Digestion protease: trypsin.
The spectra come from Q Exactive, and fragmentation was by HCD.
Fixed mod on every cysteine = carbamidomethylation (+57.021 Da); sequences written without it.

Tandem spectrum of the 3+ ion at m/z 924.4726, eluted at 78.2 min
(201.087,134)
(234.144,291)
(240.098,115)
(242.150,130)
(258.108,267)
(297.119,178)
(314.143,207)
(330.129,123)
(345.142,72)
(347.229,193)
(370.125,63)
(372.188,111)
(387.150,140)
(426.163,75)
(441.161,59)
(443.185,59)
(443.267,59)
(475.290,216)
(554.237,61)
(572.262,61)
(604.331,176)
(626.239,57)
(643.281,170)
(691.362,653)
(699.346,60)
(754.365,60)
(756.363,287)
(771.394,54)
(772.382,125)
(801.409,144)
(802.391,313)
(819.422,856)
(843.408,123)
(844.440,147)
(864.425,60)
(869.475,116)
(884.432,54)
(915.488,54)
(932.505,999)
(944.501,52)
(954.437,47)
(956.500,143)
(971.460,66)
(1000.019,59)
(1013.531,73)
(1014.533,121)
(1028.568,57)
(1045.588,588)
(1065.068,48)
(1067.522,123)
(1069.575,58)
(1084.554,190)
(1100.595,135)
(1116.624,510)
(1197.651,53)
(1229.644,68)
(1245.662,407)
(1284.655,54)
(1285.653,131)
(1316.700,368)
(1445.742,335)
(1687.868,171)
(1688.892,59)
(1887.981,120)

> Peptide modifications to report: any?
Yes. Mods: a diglycine remnant of ubiquitin on K11.

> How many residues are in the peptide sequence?
It has 24 residues.

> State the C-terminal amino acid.
Lysine, written K.

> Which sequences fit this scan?
- GQQEEALQSLK(+114.04)EAEALIQSEQLSK: very strong, 99%

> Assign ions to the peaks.
| m/z | ion |
|---|---|
| 234.144 | y2 |
| 347.229 | y3 |
| 475.290 | y4 |
| 604.331 | y5 |
| 691.362 | y6 |
| 819.422 | y7 |
| 932.505 | y8 |
| 1045.588 | y9 |
| 1116.624 | y10 |
| 1245.662 | y11 |
| 1316.700 | y12 |
| 1445.742 | y13 |
| 1687.868 | y14 |
| 844.440 | y14++ |
| 1887.981 | y16 |
| 944.501 | y16++ |
| 1065.068 | y18++ |
| 1100.595 | y19++ |
| 1229.644 | y21++ |
| 314.143 | b3 |
| 443.185 | b4 |
| 643.281 | b6 |
| 756.363 | b7 |
| 971.460 | b9 |
| 1084.554 | b19++ |
| 801.409 | y7-H2O |
| 802.391 | y7-NH3 |
| 915.488 | y8-NH3 |
| 1028.568 | y9-NH3 |
| 1000.019 | y17-NH3++ |
| 1284.655 | y22-H2O++ |
| 297.119 | b3-NH3 |
| 426.163 | b4-NH3 |
| 626.239 | b6-NH3 |
| 201.087 | internal-EA |
| 240.098 | internal-QE-H2O |
| 242.150 | internal-LQ |
| 258.108 | internal-QE |
| 330.129 | internal-EEA |
| 345.142 | internal-QSE |
| 372.188 | internal-K(+114.04)E |
| 387.150 | internal-QEE |

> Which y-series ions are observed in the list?
y2, y3, y4, y5, y6, y7, y8, y9, y10, y11, y12, y13, y14, y16, y18, y19 and y21.

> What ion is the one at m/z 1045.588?
m/z: 1045.588 | Ion: y9 | Description: the last 9 residues (LIQSEQLSK), charge 1+

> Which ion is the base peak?
m/z 932.505 is assigned as y8, that is, the last 8 residues (IQSEQLSK), charge 1+.